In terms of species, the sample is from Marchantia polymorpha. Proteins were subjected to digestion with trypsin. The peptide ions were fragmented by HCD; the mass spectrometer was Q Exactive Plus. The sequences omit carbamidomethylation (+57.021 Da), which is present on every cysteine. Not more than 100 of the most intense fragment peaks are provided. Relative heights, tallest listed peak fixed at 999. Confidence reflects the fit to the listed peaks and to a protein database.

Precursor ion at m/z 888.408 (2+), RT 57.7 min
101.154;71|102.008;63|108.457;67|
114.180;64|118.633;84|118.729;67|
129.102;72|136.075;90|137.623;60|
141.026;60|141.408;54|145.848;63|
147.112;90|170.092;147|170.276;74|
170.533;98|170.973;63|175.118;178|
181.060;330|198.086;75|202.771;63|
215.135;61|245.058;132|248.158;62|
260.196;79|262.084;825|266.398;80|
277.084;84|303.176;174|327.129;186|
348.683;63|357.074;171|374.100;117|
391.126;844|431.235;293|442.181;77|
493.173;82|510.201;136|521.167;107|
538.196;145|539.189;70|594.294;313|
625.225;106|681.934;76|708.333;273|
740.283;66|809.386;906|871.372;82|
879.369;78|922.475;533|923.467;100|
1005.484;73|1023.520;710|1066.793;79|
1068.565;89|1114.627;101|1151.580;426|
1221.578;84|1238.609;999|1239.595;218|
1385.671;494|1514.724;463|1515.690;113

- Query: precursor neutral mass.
  M = (m/z − 1.00728) × 2 = 1774.801 Da.

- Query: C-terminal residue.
  Arginine, i.e. R.

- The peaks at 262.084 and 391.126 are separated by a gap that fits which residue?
  The match is glutamate (E): gap 129.042, residue mass 129.043.

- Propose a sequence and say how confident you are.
  NM(ox)EFSQTITNYQQR
Est. probability: 0.99

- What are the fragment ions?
  136.075 is immonium Y; 175.118 is y1+; 198.086 is b2-CH4SO+; 245.058 is b2-NH3+; 262.084 is b2+; 277.084 is M(ox)E internal; 303.176 is y2+; 327.129 is b3-CH4SO+; 374.100 is b3-NH3+; 391.126 is b3+; 431.235 is y3+; 510.201 is a4+; 521.167 is b4-NH3+; 538.196 is b4+; 594.294 is y4+; 625.225 is b5+; 708.333 is y5+; 809.386 is y6+; 922.475 is y7+; 1023.520 is y8+; 1151.580 is y9+; 1221.578 is y10-NH3+; 1238.609 is y10+; 1385.671 is y11+; 1514.724 is y12+

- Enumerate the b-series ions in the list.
  b2, b3, b4 and b5.

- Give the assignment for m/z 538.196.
  Peak m/z 538.196 -> b4+: the first 4 residues (NMEF), charge 1+.

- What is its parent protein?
  Uncharacterized protein (AXG93_903s1110, A0A176VZB9), residues 757 to 770.

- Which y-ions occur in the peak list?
  y1, y2, y3, y4, y5, y6, y7, y8, y9, y10, y11 and y12.